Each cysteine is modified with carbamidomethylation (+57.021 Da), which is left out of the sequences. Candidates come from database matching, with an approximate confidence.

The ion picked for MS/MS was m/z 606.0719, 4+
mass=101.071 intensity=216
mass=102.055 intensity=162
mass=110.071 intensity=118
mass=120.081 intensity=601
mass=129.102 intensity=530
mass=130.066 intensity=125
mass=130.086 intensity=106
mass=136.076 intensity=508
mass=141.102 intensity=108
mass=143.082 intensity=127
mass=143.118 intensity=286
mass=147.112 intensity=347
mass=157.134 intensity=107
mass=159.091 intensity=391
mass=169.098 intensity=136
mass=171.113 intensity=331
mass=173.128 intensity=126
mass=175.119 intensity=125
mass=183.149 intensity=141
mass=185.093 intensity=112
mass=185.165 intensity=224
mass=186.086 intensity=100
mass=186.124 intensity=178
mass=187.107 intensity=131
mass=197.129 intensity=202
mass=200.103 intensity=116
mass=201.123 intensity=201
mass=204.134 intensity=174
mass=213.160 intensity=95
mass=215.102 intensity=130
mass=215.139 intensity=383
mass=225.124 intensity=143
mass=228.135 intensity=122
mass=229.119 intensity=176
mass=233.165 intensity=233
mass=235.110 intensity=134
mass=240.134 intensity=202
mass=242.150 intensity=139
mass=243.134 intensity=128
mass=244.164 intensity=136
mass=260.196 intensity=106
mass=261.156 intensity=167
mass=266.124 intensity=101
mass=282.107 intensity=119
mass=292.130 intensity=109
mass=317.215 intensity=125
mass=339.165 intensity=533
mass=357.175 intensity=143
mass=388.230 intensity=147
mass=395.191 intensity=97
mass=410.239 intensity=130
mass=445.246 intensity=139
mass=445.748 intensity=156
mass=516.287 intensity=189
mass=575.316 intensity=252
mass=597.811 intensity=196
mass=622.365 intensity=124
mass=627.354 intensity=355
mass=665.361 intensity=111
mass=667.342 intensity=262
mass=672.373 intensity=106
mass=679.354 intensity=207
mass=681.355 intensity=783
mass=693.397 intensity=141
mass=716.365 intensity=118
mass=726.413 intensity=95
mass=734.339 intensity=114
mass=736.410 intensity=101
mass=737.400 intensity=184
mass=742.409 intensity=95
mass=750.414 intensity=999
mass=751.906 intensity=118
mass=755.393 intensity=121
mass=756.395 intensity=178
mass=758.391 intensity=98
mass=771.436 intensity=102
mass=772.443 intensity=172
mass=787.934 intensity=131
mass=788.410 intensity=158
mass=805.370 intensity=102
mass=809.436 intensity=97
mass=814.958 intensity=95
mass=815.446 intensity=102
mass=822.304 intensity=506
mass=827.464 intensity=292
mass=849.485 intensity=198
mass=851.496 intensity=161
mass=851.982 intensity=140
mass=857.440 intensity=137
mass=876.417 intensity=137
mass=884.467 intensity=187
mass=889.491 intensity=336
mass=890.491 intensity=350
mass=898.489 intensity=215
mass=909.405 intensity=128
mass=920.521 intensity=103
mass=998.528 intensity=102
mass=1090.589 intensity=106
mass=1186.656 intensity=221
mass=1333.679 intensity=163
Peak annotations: 147.11 y1 +K, 260.20 y2 +L, 622.37 y5 +YQA, 693.40 y6 +A, 750.41 y7 +G, 849.49 y8 +V, 920.52 y9 +A, 898.49 y17²⁺, 1090.59 b10, 1333.68 b12 +NE, 667.34 b12²⁺, 129.10 y1-H2O, 130.09 y1-NH3, 889.49 y17-H2O²⁺, 282.11 b3-H2O, 395.19 b4-H2O, 185.09 a2, 228.14 int(AVG), 240.13 int(PAA), 242.15 int(AAV), 292.13 int(GAY), 339.17 int(INE-H2O), 357.18 int(INE), 101.07 imm(Q), 102.06 imm(E), 110.07 imm(H), 136.08 imm(Y)
Best match: DPSINVIHTINEPAAVGAYQALK, probability 90%
Modified residues: none; Calculated mass: 2420.2700 Da; Precursor error: -4.7 ppm; Explained intensity: 32%; Bond coverage: 10 of 22; Precursor neutral mass: 2420.258 Da
Likely also present: VELVQADVAPLYQGVGR/3 at m/z 605.33, with 175.12 y1, 229.12 b2, 388.23 y4, 516.29 y5, 679.35 y6, 755.39 b7

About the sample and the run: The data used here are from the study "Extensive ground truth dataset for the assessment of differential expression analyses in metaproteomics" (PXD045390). Cleavage enzyme: trypsin. Instrument: Orbitrap Exploris 480 (fragmentation by HCD).